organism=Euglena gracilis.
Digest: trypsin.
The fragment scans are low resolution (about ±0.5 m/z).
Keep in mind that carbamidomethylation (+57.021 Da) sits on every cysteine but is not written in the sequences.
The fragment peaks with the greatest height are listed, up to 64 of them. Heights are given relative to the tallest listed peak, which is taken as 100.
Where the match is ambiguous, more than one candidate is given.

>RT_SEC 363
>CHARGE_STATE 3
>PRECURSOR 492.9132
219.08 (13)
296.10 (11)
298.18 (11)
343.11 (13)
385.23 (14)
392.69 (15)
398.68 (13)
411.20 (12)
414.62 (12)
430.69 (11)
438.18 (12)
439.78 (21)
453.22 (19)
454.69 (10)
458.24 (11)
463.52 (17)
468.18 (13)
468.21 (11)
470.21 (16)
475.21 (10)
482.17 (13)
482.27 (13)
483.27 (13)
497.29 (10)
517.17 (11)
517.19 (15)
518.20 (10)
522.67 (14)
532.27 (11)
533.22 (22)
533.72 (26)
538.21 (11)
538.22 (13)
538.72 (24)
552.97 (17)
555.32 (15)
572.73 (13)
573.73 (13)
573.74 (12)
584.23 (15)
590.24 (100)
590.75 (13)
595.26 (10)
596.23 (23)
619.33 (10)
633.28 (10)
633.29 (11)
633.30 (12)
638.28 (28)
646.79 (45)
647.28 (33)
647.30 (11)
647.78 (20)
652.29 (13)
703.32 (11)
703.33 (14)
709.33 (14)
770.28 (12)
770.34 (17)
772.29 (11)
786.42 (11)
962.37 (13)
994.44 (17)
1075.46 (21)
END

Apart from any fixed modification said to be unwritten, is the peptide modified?
Negative.

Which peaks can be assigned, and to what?
- b3, 298.18
- y4-NH3, 453.22
- y4, 470.21
- y9 2+, 533.22
- b10 2+, 572.73
- y10 2+, 590.24
- y5, 633.30
- y11 2+, 646.79
- y12 2+, 703.33
- y6, 770.34
- y8, 994.44

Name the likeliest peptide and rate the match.
ALLNASHHYHDAK (prob. 0.99)

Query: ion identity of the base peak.
The annotation at m/z 590.24 is y10 2+, which stands for the last 10 residues (NASHHYHDAK), charge 2+.